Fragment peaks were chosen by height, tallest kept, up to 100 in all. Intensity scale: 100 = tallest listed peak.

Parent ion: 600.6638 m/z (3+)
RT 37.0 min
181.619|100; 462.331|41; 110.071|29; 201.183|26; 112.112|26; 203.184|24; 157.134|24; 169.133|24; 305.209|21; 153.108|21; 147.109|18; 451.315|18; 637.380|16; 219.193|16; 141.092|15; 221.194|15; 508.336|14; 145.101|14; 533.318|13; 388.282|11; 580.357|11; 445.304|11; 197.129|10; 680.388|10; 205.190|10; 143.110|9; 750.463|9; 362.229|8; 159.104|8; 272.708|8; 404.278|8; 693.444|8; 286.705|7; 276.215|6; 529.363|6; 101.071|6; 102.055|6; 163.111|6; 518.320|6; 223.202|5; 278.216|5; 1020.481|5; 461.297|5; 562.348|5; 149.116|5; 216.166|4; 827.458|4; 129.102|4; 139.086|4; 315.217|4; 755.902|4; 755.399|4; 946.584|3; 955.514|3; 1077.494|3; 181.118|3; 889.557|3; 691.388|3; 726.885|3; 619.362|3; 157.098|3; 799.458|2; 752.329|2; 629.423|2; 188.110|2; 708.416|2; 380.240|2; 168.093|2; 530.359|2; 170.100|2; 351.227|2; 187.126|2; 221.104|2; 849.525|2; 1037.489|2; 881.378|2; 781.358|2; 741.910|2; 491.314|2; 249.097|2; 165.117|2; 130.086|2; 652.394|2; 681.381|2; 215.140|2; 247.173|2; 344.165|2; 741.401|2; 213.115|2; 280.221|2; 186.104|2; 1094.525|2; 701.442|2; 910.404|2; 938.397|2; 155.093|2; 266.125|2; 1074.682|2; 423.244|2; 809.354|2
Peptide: [iTRAQ8plex]-VEFFQHQEK[iTRAQ8plex]
How sure: 90%
Alternatives: -
PTMs: an iTRAQ 8-plex tag on the N-terminus and an iTRAQ 8-plex tag on K9
Formula: C69[13C]14H126N20[15N]2O22
Theoretical neutral mass: 1798.9827 Da
Error: -7.3 ppm
Bond coverage: 8 of 8
Order not fixed by the main ion series: none
Fragment matches:
m/z 101.07: imm. Q
m/z 102.06: imm. E
m/z 110.07: imm. H
m/z 305.21: cleaved tag
m/z 404.28: b1
m/z 423.24: y4^2
m/z 451.32: y1
m/z 533.32: b2
m/z 562.35: y2-18
m/z 580.36: y2
m/z 652.39: a3
m/z 680.39: b3
m/z 691.39: y3-17
m/z 708.42: y3
m/z 799.46: a4
m/z 827.46: b4
m/z 955.51: b5

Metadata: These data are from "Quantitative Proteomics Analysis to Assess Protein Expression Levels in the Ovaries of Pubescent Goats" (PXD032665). Sample from Capra hircus. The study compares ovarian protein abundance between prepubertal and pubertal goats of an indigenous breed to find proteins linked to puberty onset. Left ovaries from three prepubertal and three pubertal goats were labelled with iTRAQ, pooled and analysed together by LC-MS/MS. The sample was digested using trypsin. Instrument used: Q Exactive HF.